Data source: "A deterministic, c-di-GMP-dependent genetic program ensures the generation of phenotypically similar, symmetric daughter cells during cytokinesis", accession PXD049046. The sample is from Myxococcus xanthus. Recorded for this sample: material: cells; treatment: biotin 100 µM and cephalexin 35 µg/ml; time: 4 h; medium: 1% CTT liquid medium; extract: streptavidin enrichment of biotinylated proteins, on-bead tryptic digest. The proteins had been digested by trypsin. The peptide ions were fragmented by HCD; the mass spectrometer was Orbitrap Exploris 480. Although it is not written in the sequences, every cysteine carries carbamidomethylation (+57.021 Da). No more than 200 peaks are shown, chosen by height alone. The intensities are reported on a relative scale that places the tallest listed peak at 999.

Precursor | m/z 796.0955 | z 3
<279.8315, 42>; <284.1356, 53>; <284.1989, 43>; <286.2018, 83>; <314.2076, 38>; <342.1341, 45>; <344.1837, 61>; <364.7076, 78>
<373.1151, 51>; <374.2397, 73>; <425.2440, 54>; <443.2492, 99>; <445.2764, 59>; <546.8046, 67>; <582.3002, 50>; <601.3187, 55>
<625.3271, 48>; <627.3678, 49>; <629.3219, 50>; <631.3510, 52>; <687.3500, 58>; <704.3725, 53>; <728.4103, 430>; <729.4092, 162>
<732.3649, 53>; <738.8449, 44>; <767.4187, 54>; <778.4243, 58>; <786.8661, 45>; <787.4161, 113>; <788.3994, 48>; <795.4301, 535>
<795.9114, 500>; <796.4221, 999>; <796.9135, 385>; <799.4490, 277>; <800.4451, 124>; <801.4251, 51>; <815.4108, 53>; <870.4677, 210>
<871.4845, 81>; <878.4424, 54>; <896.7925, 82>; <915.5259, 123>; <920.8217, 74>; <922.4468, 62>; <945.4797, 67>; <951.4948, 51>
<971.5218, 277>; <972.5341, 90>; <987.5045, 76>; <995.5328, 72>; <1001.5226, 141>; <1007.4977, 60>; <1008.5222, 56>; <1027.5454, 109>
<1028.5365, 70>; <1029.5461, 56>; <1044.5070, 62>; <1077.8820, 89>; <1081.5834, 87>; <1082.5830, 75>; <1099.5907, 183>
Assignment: VITEIASAANGFLQTAAPWAQVK
Match confidence: 99%
Modified residues: none
Monoisotopic mass: 2385.2692 Da
Mass error: -1.9 ppm
Matched intensity: 33%
Backbone bonds with an ion: 12 of 22
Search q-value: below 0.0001
Protein: Methionine--tRNA ligase (metG, Q1D8K2)
Protein positions: 445-467
Taxon: Myxococcus xanthus
Stretches of unproven order: V1-T3, I5-A6, S7-A8, A9-G11, F12-L13, T15-A16, Q21-K23
Peak annotations: 314.2076 b3, 344.1837 internal-ITE, 364.7076 y6 2+, 374.2397 y3, 425.2440 b4-H2O, 443.2492 b4, 445.2764 y4, 582.3002 internal-PWAQV, 627.3678 b6, 631.3510 y5, 728.4103 y6, 729.4092 y6 13C, 767.4187 b8-H2O, 799.4490 y7, 800.4451 y7 13C, 801.4251 y15 2+, 971.5218 y9, 1027.5454 b11, 1081.5834 y10-H2O, 1082.5830 y10-H2O 13C, 1099.5907 y10